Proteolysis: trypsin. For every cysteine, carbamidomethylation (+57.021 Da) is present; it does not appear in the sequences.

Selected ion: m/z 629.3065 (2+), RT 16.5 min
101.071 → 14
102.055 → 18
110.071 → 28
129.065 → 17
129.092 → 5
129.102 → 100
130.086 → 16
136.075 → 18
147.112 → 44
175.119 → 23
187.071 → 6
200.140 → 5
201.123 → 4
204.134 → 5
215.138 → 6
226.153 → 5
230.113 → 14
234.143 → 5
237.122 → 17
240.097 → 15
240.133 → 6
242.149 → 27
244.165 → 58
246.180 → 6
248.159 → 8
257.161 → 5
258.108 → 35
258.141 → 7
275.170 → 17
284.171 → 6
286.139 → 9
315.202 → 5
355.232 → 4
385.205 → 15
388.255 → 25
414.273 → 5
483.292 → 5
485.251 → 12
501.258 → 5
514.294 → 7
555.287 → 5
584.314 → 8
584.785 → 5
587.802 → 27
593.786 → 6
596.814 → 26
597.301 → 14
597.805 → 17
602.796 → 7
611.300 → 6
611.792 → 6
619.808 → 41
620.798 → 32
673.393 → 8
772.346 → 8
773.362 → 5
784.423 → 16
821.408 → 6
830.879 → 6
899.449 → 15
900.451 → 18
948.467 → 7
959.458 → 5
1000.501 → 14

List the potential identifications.
AGETDSLVSNHK [secure]

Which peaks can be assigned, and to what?
129.102 -> y1-H2O | 147.112 -> y1 | 258.108 -> b3 | 620.798 -> p-NH3++ | 110.071 -> immonium H | 102.055 -> immonium E | 129.065 -> b2 | 784.423 -> y7 | 130.086 -> y1-NH3 | 240.097 -> b3-H2O | 899.449 -> y8 | 101.071 -> a2 | 1000.501 -> y9 | 230.113 -> a3 | 485.251 -> y4 | 584.314 -> y5 | 593.786 -> y11++ | 284.171 -> y2 | 584.785 -> y11-H2O++ | 773.362 -> b8

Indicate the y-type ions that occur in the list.
y1, y2, y4, y5, y7, y8, y9 and y11.

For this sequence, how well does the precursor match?
Against the calculated m/z of 629.3071, the error is -1.0 ppm.

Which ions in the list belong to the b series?
b2, b3 and b8.

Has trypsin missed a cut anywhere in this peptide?
No missed cleavages.